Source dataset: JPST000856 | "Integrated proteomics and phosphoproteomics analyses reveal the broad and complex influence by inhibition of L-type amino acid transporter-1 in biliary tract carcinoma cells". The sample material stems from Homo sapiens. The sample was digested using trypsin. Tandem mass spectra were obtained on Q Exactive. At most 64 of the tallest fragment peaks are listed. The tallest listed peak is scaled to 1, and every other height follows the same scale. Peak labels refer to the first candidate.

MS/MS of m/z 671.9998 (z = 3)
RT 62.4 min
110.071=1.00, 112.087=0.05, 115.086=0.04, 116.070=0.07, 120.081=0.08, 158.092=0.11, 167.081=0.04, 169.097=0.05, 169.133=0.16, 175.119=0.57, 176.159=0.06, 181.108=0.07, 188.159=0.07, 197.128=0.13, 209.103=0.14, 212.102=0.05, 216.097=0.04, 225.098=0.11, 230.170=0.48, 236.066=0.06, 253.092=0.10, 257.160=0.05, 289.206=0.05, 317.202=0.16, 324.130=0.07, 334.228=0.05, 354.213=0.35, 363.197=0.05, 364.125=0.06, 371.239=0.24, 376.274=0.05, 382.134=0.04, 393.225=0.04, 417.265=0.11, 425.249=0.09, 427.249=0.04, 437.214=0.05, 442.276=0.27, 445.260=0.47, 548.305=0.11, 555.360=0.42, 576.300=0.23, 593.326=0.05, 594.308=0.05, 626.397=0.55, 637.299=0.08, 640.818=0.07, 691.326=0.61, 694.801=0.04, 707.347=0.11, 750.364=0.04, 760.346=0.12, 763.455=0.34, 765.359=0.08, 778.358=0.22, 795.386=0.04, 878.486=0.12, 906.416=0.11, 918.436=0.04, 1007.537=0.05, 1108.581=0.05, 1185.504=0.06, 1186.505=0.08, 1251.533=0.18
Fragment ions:
- 175.119: y1
- 371.239: y3
- 442.276: y4
- 555.360: y5
- 626.397: y6
- 763.455: y7
- 878.486: y8
- 1108.581: y10
- 317.202: b1
- 445.260: b2
- 576.300: b3
- 691.326: b4
- 778.358: b5
- 906.416: b6
- 1251.533: b9
- 694.801: b10^2+
- 158.092: y1-NH3
- 257.160: y2-NH3
- 354.213: y3-NH3
- 425.249: y4-NH3
- 427.249: b2-H2O
- 760.346: b5-H2O
- 289.206: a1
- 417.265: a2
- 548.305: a3
- 750.364: a5
- 169.097: internal AP
- 169.133: internal PV-CO
- 181.108: internal HA-CO
- 197.128: internal PV
- 209.103: internal HA
- 216.097: internal SQ
- 225.098: internal DH-CO
- 253.092: internal DH
- 324.130: internal DHA
- 364.125: internal EDH-H2O
- 382.134: internal EDH
- 393.225: internal HALA
- 437.214: internal DHAL
- 110.071: immonium H
- 112.087: immonium R-NH3
- 230.170: intact tag
Peptide matches:
- (tmt)-SQMN(deam)SQTEDHALAPVR: confident, 99%
PTMs: a TMT 6/10/11-plex tag on the N-terminus and deamidation on N4; Chemical formula: C80[13C]4H137N24[15N]O30S; Calculated monoisotopic mass: 2012.9788 Da; Matched intensity: 86%; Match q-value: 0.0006; Taxon: Homo sapiens; Order taken from the database: T7-E8, P14-V15